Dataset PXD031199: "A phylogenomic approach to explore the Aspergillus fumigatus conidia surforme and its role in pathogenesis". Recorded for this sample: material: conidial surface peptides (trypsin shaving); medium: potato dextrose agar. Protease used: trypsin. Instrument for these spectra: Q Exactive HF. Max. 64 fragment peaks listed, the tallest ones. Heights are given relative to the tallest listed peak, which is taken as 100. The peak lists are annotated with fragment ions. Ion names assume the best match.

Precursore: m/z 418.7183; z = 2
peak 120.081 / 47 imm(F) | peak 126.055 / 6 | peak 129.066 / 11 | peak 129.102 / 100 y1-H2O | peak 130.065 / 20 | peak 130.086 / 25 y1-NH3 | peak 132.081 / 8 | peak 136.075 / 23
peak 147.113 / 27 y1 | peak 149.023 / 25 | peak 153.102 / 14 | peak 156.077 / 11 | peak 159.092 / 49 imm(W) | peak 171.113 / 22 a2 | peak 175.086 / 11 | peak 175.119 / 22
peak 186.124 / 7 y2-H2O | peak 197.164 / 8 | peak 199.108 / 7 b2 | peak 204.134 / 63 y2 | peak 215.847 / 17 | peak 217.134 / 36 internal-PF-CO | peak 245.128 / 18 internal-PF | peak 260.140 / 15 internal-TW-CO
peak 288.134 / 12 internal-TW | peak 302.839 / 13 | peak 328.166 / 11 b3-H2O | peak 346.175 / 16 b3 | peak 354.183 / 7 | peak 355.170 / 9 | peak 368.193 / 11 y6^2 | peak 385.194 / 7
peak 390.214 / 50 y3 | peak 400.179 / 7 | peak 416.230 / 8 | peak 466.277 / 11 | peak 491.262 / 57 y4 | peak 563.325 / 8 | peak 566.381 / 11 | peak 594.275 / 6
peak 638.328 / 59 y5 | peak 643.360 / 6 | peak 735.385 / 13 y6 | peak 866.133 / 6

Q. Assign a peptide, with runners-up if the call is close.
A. TPFTWGK
Assignment confidence: near certain

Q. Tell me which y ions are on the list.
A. y1, y2, y3, y4, y5 and y6.

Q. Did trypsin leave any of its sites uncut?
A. None.

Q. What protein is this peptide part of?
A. Probable beta-glucosidase A (bglA, Q4WJJ3, Aspergillus fumigatus), residues 607 to 613; the same sequence is also encoded elsewhere (other genes: 7).

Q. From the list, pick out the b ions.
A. b2 and b3.